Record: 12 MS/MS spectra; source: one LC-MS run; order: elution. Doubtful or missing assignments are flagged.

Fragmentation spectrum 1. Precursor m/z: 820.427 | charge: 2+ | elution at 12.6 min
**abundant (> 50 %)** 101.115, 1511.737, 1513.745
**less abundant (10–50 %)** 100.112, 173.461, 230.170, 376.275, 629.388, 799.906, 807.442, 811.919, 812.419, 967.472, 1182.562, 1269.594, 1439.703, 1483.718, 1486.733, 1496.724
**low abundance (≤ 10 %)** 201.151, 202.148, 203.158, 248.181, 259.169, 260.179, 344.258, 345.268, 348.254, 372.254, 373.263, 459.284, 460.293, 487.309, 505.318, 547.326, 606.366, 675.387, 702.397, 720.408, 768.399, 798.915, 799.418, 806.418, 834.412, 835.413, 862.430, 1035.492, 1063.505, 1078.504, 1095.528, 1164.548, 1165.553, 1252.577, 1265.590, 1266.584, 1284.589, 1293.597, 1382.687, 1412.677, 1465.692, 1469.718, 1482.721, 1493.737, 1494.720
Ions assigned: none
Best match: unknown

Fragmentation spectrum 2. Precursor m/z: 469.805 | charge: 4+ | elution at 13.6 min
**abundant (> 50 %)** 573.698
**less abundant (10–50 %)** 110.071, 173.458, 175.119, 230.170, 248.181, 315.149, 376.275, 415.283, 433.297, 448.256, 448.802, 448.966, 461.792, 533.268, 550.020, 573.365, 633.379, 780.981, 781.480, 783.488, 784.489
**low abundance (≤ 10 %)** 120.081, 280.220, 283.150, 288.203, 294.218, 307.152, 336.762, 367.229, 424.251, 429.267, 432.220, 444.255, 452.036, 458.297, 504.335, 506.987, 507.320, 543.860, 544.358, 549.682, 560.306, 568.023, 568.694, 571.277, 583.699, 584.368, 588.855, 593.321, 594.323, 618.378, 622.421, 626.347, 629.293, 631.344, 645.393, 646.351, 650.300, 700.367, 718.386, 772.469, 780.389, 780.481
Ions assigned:
  230.17 cleaved tag
  294.22 b1++
  376.28 y1
  415.28 b5+++
  458.30 b6+++
  504.34 y3
  588.86 y7++
  622.42 b5++
  633.38 y4
  645.39 y8++
Best match: [TMT6plex]-K[TMT6plex]IAK[TMT6plex]DEGAK[TMT6plex] (90%)

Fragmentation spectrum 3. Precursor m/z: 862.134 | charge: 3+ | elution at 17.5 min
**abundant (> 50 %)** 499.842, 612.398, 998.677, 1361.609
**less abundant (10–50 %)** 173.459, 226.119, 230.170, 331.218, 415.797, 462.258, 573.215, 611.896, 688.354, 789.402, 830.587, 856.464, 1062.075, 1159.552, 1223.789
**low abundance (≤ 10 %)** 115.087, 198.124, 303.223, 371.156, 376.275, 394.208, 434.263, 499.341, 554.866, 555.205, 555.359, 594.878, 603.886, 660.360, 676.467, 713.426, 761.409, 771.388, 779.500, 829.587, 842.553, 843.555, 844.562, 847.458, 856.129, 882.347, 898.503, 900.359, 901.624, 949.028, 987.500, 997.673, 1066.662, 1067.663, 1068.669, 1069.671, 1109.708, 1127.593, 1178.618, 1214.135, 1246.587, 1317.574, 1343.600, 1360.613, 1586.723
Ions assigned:
  198.12 internal-PQ-CO
  226.12 internal-PQ
  230.17 cleaved tag
  303.22 a1
  331.22 b1
  371.16 internal-PTGD
  376.28 y1
  394.21 internal-PQPA
  415.80 y3++
  434.26 a2
  462.26 b2
  499.84 y5++
  555.36 y6-NH3++
  573.22 internal-PTGDSD
  603.89 y7-NH3++
  612.40 y7++
  660.36 a4
  688.35 b4
  713.43 y9++
  761.41 a5
  771.39 b5-H2O
  789.40 b5
  830.59 y3
  856.13 precursor-H2O+++
  856.46 precursor-NH3+++
  898.50 y13++
  901.62 y4
  949.03 y14++
  987.50 b7
  998.68 y5
  1062.08 y16++
  1109.71 y6-NH3
  1127.59 y17++
  1159.55 b9
  1223.79 y7
  1246.59 b10
  1343.60 b11-H2O
  1361.61 b11
  1586.72 b13
Best match: [TMT6plex]-TMPETPTGDSDPQPAPK[TMT6plex]K[TMT6plex] (99%)

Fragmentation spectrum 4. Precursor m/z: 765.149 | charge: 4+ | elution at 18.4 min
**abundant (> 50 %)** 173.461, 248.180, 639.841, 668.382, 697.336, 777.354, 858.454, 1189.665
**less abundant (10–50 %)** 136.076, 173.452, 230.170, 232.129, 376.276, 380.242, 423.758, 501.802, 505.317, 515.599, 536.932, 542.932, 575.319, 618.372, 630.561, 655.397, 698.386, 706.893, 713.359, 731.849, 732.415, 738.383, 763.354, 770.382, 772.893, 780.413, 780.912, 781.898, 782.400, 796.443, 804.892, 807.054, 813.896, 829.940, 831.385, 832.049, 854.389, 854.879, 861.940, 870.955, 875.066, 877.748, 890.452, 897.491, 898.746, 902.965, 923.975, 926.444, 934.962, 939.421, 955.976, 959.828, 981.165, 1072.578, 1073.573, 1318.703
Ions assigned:
  230.17 cleaved tag
  232.13 y2
  423.76 b4++
  501.80 b6++
  575.32 b7++
  639.84 b8++
  655.40 internal-EPAK[TMT6plex]
  713.36 b9++
  770.38 b10++
  804.89 b11-H2O++
  813.90 b11++
  858.45 y14-CH4SO++
  890.45 y14++
  926.44 b13-NH3++
  934.96 b13++
  1189.67 y9
  1318.70 y10
Best match: [TMT6plex]-SGK[TMT6plex]DGVM[Oxidation]EM[Oxidation]NSIEPAK[TMT6plex]ETTTNV (90%)

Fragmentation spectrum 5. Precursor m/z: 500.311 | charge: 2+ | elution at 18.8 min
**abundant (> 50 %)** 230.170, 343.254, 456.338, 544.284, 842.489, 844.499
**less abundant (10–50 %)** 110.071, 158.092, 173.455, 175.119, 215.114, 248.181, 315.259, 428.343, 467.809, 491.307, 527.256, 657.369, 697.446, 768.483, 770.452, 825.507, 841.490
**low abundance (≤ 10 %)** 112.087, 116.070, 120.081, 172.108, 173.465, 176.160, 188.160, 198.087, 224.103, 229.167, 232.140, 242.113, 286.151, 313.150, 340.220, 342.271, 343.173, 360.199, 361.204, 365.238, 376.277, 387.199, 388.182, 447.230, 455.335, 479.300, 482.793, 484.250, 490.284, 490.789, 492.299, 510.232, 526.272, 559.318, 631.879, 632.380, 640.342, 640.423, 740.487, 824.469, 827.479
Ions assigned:
  112.09 Imm-R-NH3
  158.09 y1-NH3
  175.12 y1
  215.11 y2-NH3
  224.10 internal-PSG-H2O
  230.17 cleaved tag
  232.14 y2
  242.11 internal-PSG
  286.15 y3-NH3
  313.15 internal-PSGA
  315.26 a1
  343.17 y4-NH3
  343.25 b1
  360.20 y4
  428.34 a2
  447.23 y5
  456.34 b2
  491.31 precursor-H2O++
  526.27 y6-H2O
  527.26 y6-NH3
  544.28 y6
  640.34 y7-NH3
  640.42 b4
  657.37 y7
  697.45 b5
  740.49 a6
  768.48 b6
  825.51 b7
Best match: [TMT6plex]-LIPSGAGR (98%)

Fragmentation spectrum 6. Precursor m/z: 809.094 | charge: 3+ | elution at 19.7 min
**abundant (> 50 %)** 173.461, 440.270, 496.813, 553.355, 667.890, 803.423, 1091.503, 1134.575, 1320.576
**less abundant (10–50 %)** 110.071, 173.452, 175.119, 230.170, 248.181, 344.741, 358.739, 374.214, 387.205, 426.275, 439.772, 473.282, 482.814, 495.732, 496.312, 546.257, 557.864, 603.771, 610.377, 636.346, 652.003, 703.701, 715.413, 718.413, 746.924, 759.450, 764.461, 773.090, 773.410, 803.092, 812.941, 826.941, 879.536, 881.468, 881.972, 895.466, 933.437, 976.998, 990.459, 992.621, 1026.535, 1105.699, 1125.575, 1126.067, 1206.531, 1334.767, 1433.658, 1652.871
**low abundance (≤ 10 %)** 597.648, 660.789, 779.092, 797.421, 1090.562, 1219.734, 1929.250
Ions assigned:
  110.07 Imm-H
  175.12 y1
  230.17 cleaved tag
  358.74 b2++
  374.21 y4
  387.21 y7++
  440.27 b3++
  473.28 y5
  495.73 y9++
  496.81 b4++
  546.26 y10++
  553.36 b5++
  603.77 y11++
  610.38 b6++
  636.35 y6
  660.79 y12++
  667.89 b7++
  718.41 b8++
  746.92 b9++
  773.41 y7
  803.09 precursor-H2O+++
  803.42 precursor-NH3+++
  826.94 b10++
  879.54 b3
  895.47 b11++
  933.44 y8
  977.00 b12++
  990.46 y9
  992.62 b4
  1026.54 b13++
  1090.56 b15++
  1091.50 y10
  1105.70 b5
  1206.53 y11
  1219.73 b6
  1320.58 y12
  1334.77 b7
  1433.66 y13
  1652.87 b10
Best match: [TMT6plex]-K[TMT6plex]EYILNDTGC[Carbamidomethyl]HYVGAAR (99%)

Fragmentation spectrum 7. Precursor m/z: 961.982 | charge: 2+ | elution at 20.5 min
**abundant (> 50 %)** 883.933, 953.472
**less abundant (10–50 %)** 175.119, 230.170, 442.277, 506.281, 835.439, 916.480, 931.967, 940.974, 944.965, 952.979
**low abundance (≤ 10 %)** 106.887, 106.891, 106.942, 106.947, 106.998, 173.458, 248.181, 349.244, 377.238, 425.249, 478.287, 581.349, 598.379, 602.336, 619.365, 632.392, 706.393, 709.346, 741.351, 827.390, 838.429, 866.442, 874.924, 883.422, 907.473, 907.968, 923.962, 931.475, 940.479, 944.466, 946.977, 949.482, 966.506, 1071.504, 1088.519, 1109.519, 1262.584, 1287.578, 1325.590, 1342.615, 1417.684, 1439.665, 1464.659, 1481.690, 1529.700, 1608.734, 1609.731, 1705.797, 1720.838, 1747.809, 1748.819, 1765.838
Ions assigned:
  175.12 y1
  230.17 cleaved tag
  349.24 a1
  377.24 b1
  425.25 y4-NH3
  442.28 y4
  478.29 a2
  506.28 b2
  581.35 y5-NH3
  598.38 y5
  619.37 b3
  706.39 b4
  709.35 y12++
  741.35 b10++
  835.44 b5
  874.92 b13++
  931.48 b6-H2O
  949.48 b6
  952.98 precursor-H2O++
  953.47 precursor-NH3++
  1071.50 y9-NH3
  1088.52 y9
  1109.52 b7
  1287.58 y11-NH3
  1325.59 b9
  1417.68 y12
  1464.66 b10-NH3
  1481.69 b10
  1529.70 y13-NH3
Best match: [TMT6plex]-FELSENC[Carbamidomethyl]SERPGLR (99%)

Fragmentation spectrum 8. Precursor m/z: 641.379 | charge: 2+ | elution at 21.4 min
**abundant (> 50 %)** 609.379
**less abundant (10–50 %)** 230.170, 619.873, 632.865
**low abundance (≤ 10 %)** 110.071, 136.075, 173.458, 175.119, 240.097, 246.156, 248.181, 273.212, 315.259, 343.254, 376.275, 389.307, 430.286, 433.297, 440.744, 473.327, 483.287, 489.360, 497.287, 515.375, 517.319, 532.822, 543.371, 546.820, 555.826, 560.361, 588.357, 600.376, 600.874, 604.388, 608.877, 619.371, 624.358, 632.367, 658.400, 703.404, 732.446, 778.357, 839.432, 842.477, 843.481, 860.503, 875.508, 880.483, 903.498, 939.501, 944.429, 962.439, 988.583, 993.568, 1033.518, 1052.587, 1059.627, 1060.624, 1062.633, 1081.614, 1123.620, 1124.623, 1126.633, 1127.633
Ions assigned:
  230.17 cleaved tag
  315.26 a1
  343.25 b1
  376.28 y1
  430.29 b2
  515.38 a3
  543.37 b3
  560.36 y3-CH4SO
  609.38 precursor-CH4SO++
  624.36 y3
  632.37 precursor-H2O++
  632.87 precursor-NH3++
  658.40 b4
  842.48 b6-CH4SO
  875.51 y6-CH4SO
  939.50 y6
Best match: [TMT6plex]-LSLDTM[Oxidation]K[TMT6plex] (90%)

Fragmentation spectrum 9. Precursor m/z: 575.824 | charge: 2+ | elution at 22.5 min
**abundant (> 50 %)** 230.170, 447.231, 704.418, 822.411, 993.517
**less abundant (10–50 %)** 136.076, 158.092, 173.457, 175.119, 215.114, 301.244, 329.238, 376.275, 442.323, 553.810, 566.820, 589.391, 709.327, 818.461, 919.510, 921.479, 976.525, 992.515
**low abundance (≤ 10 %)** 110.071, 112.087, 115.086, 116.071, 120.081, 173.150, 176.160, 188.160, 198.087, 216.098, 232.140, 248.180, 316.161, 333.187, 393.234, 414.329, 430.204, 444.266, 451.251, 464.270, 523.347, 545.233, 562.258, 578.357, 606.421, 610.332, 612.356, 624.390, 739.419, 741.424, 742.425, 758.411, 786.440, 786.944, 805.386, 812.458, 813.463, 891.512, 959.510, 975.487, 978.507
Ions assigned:
  112.09 Imm-R-NH3
  120.08 Imm-F
  158.09 y1-NH3
  175.12 y1
  198.09 internal-NT-H2O
  215.11 y2-NH3
  216.10 internal-NT
  230.17 cleaved tag
  232.14 y2
  301.24 a1
  316.16 y3-NH3
  329.24 b1
  333.19 y3
  414.33 a2
  430.20 y4-NH3
  442.32 b2
  447.23 y4
  545.23 y5-NH3
  562.26 y5
  566.82 precursor-H2O++
  589.39 b3
  704.42 b4
  709.33 y6
  805.39 y7-NH3
  818.46 b5
  822.41 y7
  891.51 a6
  919.51 b6
  959.51 b7-NH3
  976.53 b7
Best match: [TMT6plex]-VLFDNTGR (99%)

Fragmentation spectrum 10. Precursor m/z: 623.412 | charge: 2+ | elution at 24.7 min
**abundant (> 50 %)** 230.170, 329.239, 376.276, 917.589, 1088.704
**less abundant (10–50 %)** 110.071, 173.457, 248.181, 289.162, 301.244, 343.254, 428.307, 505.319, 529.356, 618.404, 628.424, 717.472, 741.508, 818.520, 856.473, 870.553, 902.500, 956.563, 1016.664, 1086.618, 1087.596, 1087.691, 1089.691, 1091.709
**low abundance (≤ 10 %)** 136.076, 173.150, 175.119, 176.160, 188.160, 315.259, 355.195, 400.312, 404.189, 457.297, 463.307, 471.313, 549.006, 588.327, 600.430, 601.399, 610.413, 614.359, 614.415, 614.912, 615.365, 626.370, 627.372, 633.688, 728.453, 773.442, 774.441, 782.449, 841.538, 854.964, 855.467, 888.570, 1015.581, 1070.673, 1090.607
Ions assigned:
  230.17 cleaved tag
  301.24 a1
  329.24 b1
  376.28 y1
  400.31 a2
  428.31 b2
  505.32 y2
  529.36 b3
  600.43 a4
  610.41 b4-H2O
  614.42 precursor-H2O++
  614.91 precursor-H2O++ isotope
  618.40 y3
  628.42 b4
  717.47 y4
  741.51 b5
  818.52 y5
  870.55 b6
  917.59 y6
Best match: [TMT6plex]-VVTVLEK[TMT6plex] (99%)

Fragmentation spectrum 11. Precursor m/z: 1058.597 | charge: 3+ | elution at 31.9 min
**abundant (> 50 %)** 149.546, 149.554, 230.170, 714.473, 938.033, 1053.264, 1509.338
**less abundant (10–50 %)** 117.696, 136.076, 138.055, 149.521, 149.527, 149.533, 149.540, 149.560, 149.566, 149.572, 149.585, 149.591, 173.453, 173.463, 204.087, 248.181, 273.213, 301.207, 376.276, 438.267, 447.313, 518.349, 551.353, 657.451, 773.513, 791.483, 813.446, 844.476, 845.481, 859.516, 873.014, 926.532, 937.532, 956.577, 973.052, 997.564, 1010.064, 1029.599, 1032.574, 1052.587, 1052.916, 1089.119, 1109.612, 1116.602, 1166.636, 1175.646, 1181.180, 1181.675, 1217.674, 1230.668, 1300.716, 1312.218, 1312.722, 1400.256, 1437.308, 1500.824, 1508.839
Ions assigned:
  136.08 Imm-Y
  230.17 cleaved tag
  273.21 a1
  301.21 b1
  376.28 y1
  438.27 b2
  447.31 y2
  518.35 y3
  551.35 b3
  714.47 y5
  791.48 b10++
  813.45 b5
  873.01 b11++
  926.53 b6
  937.53 b12++
  938.03 b12++ isotope
  956.58 y7
  973.05 b13++
  997.56 b7
  1029.60 b14++
  1032.57 y14++
  1052.59 precursor-H2O+++
  1052.92 precursor-NH3+++
  1089.12 y15++
  1109.61 b15++
  1116.60 y8
  1166.64 b16++
  1181.18 y17++
  1181.68 y17++ isotope
  1230.67 b17++
  1300.72 y10
  1312.22 y19++
  1312.72 y19++ isotope
  1437.31 y21++
Best match: [TMT6plex]-AHIFDLAINK[TMT6plex]YEAIC[Carbamidomethyl]NQPVAAK[TMT6plex] (99%)

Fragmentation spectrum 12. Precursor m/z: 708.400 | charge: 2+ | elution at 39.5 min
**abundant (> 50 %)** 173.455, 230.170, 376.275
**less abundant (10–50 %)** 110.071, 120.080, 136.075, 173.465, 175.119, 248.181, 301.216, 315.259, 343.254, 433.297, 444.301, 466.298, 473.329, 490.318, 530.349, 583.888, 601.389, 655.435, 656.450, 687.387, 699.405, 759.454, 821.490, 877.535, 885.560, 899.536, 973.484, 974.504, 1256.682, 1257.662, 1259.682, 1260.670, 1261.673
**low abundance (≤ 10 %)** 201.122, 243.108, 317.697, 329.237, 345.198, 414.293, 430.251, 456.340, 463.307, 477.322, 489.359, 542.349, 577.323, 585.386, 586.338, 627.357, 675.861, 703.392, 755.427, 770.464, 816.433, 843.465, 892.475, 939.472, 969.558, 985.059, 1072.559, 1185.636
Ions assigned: none
Best match: no peptide assigned
Part of the spectrum fits: [TMT6plex]-ITLVSAAPGK[TMT6plex] (2+, m/z 707.96): y1 376.28, y2 433.30, b2 444.30, y3 530.35, y4 601.39, b4 656.45, y6 759.45, b7 885.56

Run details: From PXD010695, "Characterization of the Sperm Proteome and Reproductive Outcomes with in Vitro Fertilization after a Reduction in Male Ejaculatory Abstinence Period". This one is from Homo sapiens. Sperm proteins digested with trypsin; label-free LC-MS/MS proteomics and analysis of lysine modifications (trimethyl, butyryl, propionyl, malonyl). The protease here was trypsin. Acquisition details: instrument Orbitrap Fusion, fragmentation HCD.